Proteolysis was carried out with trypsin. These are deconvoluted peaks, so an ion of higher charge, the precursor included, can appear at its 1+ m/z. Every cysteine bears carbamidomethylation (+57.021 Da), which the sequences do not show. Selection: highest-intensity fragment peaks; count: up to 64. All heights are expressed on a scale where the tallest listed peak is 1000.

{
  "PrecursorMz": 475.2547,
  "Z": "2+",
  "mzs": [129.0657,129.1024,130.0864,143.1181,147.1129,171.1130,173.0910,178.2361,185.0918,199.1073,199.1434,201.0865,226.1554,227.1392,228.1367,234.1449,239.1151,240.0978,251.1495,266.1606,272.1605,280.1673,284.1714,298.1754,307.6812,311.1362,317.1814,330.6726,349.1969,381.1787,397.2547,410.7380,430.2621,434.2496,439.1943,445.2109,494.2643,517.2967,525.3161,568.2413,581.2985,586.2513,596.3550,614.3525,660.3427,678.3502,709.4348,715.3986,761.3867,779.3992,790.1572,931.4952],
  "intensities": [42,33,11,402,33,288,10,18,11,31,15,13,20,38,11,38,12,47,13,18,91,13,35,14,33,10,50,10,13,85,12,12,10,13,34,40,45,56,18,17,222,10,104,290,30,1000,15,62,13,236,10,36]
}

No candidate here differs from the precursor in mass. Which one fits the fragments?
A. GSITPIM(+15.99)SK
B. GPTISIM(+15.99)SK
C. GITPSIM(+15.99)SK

(C)
b and y ions matched in the spectrum: 4 for A, 5 for B and 9 for C.

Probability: 99%
Ions assigned: 129.1024 y1-H2O, 130.0864 y1-NH3, 143.1181 a2, 147.1129 y1, 171.1130 b2, 185.0918 internal-PS, 199.1073 internal-TP, 234.1449 y2, 272.1605 b3, 280.1673 internal-PSI-H2O, 298.1754 internal-PSI, 317.1814 y3-CH4SO, 330.6726 y6-H2O(2+), 381.1787 y3, 445.2109 internal-PSIM(+15.99), 494.2643 y4, 517.2967 y5-CH4SO, 581.2985 y5, 614.3525 y6-CH4SO, 660.3427 y6-H2O, 678.3502 y6, 715.3986 y7-CH4SO, 761.3867 y7-H2O, 779.3992 y7